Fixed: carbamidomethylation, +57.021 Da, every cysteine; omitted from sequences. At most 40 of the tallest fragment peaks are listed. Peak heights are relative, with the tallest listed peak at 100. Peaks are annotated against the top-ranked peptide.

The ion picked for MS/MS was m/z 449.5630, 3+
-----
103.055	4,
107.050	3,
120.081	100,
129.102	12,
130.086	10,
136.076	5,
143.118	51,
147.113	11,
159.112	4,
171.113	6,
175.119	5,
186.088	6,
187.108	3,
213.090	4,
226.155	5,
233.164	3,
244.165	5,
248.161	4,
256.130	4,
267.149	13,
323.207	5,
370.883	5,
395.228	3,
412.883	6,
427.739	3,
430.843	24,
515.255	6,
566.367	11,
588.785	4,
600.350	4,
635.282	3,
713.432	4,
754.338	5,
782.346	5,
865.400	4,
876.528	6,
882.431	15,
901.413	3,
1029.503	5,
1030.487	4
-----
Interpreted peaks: 147.113 y1, 248.161 y2, 395.228 y3, 882.431 y7, 1029.503 y8, 515.255 y8^2+, 588.785 y9^2+, 171.113 b2, 129.102 y1-H2O, 130.086 y1-NH3, 865.400 y7-NH3, 143.118 a2, 120.081 immonium F
Shortlist:
1. GLFFSERDFTK [0.99]
Modifications: none
Calculated mass: 1345.6667 Da
Precursor mass error: +0.4 ppm
Matched intensity: 60%
Bonds covered: 6 of 10
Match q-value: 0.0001
Organism: Saccharomyces cerevisiae
Measured neutral mass: 1345.667 Da
Stretches of unproven order: G1-L2, S5-D8

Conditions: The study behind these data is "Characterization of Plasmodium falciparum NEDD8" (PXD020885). Sampled organism(s): Saccharomyces cerevisiae. Recorded for this sample: strain: BY4741; material: anti-HA immunoprecipitate of cell lysate; genotype: wild type; treatment: anti-HA immunoprecipitation; medium: YPD; extract: in-gel tryptic digest. Proteolysis: trypsin. The spectra come from Q Exactive HF, and fragmentation was by HCD.